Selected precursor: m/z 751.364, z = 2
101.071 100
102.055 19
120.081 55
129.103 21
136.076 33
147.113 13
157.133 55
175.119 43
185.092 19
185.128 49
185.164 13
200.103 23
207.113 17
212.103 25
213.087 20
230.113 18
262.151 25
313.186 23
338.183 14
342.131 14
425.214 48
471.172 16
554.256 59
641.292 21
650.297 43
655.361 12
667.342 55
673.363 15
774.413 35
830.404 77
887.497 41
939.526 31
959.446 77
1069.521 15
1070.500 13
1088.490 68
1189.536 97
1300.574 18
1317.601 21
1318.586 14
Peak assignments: 101.071 = Q immonium; 102.055 = E immonium; 136.076 = Y immonium; 157.133 = a2; 175.119 = y1; 185.128 = b2; 200.103 = int(AQ); 212.103 = int(QT-H2O); 230.113 = int(QT); 262.151 = y2; 313.186 = b3; 425.214 = y3; 554.256 = y4; 650.297 = y10-H2O^2; 667.342 = y5; 830.404 = y6; 959.446 = y7; 1088.490 = y8; 1189.536 = y9; 1300.574 = y10-NH3; 1317.601 = y10
Putative peptide: LAQTEEYIEYSR - secure, 99%
Monoisotopic mass: 1500.7096 Da
Bond coverage: 10 of 11
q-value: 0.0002
Source protein: Pre-mRNA-splicing factor Slu7 (Slu7, Q9VAQ7)
Precursor neutral mass: 1500.713 Da
Peptide ends: one end was not made by the enzyme

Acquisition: Species of origin: Drosophila melanogaster. Protease used: trypsin. The fragmentation method was HCD, and the measurements were made on Q Exactive.